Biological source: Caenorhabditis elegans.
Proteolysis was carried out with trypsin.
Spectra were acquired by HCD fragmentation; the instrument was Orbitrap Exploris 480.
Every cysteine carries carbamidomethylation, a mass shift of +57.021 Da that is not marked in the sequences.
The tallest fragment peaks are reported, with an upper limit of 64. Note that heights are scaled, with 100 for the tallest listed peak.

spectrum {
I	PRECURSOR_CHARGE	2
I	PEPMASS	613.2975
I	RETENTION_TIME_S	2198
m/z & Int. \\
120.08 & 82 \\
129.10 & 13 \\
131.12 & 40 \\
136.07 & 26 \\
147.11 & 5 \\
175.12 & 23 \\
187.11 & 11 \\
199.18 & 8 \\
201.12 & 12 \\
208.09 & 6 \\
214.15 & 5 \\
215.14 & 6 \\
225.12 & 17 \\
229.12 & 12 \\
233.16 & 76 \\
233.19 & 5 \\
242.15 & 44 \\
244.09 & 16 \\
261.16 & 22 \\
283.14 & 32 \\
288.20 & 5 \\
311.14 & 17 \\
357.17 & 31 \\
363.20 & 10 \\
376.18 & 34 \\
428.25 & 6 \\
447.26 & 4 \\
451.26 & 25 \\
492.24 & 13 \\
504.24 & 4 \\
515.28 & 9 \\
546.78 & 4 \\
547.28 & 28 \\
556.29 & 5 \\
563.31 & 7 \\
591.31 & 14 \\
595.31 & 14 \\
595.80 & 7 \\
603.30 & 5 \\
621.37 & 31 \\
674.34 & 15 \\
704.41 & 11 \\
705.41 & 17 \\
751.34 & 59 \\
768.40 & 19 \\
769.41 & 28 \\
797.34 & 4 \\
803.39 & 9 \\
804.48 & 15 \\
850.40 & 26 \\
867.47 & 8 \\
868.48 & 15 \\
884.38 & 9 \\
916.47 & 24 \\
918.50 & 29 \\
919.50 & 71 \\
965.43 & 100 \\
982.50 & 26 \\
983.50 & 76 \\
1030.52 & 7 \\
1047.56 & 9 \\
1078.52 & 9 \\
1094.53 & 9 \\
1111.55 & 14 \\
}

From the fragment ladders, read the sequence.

Given a precursor m/z of 613.2975 and a charge of 2+, the neutral mass equals 1224.580 Da.

y ions: C-terminus first, starting mass water plus a proton (19.018):
y1 175.12: +156.10 = R
y3 363.20: +188.08 = tentatively G + M, or S + T, order unknown
y4 492.24: +129.04 = E
y5 591.31: +99.07 = V
y6 751.34: +160.03 = C(+57.02)
y7 850.40: +99.06 = V
y8 965.43: +115.03 = D
y9 1078.52: +113.09 = L/I
MH+ minus the last y ion: 147.07 = F

The b ladder begins at 1.007 (a proton) and is read from the N-terminus:
b2 261.16: +260.15 = tentatively F + L/I, order unknown
b3 376.18: +115.02 = D

Partial sequence: FLDVCVE[gap 188.08]R. L = Leu or Ile.

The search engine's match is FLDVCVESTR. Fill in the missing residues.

ST weighs 188.080, for the gap of 188.08.
Total: 1224.581 Da calculated, 1224.580 Da from the precursor.

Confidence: secure
Annotated peaks:
| m/z | ion |
|---|---|
| 175.12 | y1 |
| 363.20 | y3 |
| 492.24 | y4 |
| 591.31 | y5 |
| 751.34 | y6 |
| 850.40 | y7 |
| 965.43 | y8 |
| 1078.52 | y9 |
| 261.16 | b2 |
| 376.18 | b3 |
| 233.16 | a2 |
| 120.08 | immonium F |